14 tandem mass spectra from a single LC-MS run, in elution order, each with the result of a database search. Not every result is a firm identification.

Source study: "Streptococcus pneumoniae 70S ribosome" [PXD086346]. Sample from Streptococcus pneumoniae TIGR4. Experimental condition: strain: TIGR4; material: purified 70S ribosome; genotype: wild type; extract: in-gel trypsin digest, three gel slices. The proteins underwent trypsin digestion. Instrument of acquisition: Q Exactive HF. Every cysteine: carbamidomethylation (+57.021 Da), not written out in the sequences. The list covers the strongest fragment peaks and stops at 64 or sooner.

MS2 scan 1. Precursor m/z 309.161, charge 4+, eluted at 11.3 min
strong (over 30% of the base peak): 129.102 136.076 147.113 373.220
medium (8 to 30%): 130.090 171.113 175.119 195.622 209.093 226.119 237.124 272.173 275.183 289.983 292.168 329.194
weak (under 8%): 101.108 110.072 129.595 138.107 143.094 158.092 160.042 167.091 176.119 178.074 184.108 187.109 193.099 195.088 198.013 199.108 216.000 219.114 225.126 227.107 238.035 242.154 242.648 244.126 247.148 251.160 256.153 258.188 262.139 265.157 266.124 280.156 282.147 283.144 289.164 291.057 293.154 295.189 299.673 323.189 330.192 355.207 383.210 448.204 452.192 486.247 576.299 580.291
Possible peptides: no reliable match
Neutral mass: 1232.615 Da

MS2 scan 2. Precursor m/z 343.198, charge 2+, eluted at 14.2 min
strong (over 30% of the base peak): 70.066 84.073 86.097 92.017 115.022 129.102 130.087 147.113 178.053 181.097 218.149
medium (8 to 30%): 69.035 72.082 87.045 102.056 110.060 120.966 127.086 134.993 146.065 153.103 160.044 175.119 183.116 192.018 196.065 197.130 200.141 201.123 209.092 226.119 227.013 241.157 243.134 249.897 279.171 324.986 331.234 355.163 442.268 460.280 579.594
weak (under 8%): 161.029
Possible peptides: no confident match
Neutral mass: 684.381 Da

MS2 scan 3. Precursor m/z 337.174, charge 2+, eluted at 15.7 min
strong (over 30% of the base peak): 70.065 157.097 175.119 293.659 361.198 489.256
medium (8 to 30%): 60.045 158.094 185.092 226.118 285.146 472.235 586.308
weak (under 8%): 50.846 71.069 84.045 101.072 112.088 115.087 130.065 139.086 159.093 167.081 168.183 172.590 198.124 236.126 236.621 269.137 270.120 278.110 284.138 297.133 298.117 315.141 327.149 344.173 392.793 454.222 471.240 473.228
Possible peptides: no reliable match
Neutral mass: 672.333 Da

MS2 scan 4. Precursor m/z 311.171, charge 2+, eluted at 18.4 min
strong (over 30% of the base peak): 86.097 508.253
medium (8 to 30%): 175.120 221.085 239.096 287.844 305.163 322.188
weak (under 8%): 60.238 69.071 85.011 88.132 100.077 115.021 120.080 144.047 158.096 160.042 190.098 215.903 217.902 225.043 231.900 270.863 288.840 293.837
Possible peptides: no peptide assigned
Neutral mass: 620.327 Da

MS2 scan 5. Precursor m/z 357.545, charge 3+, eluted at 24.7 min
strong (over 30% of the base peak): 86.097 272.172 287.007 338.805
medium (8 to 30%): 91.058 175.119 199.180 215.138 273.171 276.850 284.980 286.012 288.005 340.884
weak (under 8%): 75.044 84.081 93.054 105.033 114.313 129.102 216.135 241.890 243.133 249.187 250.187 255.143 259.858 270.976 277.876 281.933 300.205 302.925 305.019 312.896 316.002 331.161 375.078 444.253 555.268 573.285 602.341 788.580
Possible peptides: no reliable match
Neutral mass: 1069.613 Da

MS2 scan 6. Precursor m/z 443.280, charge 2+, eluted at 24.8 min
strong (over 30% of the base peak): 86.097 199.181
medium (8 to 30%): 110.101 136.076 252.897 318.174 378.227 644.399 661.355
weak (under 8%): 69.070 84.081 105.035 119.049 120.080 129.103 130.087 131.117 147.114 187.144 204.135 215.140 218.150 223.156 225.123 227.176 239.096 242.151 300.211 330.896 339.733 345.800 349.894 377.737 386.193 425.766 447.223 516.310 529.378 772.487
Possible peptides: no reliable match
Neutral mass: 884.545 Da

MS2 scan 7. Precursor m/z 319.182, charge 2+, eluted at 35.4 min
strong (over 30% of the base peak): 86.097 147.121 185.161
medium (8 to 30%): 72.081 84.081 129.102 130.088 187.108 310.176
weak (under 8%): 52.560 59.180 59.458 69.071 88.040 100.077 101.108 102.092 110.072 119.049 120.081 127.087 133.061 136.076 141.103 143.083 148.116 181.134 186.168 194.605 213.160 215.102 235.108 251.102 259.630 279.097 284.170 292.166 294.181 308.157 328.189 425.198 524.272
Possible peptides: none found
Neutral mass: 636.349 Da

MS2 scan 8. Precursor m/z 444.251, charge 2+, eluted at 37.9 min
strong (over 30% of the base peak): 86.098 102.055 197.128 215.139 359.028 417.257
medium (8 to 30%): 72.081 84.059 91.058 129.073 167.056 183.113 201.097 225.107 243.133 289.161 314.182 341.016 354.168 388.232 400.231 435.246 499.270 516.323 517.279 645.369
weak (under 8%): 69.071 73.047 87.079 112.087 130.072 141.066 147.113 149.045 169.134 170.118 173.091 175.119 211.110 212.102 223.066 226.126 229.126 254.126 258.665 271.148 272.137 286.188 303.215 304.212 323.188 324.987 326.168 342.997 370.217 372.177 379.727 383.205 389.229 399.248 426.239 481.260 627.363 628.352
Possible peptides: unknown
Neutral mass: 886.487 Da

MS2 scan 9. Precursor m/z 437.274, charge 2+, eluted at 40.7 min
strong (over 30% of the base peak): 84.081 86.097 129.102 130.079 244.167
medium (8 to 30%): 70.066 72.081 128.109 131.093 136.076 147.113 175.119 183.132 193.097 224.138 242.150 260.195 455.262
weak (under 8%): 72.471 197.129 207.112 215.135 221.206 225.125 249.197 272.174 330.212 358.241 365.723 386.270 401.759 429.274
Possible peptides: not identified
Neutral mass: 872.533 Da

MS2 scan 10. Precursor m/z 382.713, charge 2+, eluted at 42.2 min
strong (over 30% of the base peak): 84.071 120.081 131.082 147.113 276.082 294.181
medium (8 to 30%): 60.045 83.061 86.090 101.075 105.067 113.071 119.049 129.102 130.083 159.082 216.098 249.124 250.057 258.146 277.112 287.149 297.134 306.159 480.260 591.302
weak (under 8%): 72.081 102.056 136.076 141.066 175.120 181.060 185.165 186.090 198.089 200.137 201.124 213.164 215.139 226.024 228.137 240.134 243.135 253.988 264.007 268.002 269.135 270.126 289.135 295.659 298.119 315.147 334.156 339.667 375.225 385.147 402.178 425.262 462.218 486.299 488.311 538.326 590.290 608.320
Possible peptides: none found
Neutral mass: 763.411 Da

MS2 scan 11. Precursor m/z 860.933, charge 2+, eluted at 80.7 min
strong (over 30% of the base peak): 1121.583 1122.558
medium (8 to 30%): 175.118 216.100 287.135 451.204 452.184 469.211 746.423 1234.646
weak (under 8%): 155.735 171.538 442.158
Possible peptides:
1) EAANTLPYDMVELVR	0.90
PTMs: none
Calculated monoisotopic mass: 1719.8502 Da
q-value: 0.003
Neutral mass: 1719.851 Da
Explained peaks: 175.118 (y1), 287.135 (ANT internal), 469.211 (b5-H2O), 746.423 (y6), 1121.583 (y9), 1234.646 (y10)

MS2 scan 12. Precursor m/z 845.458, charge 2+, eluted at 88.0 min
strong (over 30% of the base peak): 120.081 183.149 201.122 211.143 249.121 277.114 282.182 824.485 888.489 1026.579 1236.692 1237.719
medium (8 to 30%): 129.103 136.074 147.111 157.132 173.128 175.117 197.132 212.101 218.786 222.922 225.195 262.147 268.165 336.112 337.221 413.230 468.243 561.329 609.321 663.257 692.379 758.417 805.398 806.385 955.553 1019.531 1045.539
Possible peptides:
1) FEIPLAMPVIM[+15.9949]SGIR	0.80
Neutral mass: 1688.901 Da
Explained peaks: 120.081 (Imm-F), 175.117 (y1), 249.121 (a2), 277.114 (b2), 692.379 (y6), 888.489 (y8), 1019.531 (y9)

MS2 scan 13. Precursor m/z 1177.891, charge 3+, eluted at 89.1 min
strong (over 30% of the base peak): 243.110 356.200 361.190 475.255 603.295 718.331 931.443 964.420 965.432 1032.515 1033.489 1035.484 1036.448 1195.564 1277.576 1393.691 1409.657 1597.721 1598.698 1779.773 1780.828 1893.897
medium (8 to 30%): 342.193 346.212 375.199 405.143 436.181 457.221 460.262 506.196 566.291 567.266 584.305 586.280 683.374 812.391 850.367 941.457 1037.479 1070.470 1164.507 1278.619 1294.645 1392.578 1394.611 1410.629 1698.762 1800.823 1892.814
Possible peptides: not identified
Neutral mass: 3530.651 Da
Seems to contain ions of: EVINQVEEETGYNLLTTGMDVYTNVDQEAQK (3+, m/z 1177.55): 584.305 (b5), 683.374 (b6), 931.443 (y8), 941.457 (b8), 1195.564 (y10), 1409.657 (y12), 1597.721 (y14), 1698.762 (y15)

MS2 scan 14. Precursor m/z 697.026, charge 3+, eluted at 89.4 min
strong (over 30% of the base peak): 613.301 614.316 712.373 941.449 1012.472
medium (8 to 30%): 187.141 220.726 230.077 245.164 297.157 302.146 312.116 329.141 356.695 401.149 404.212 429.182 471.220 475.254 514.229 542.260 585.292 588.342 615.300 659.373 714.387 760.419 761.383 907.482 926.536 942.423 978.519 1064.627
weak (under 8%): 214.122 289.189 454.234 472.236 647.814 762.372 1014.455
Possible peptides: unassigned
Neutral mass: 2088.056 Da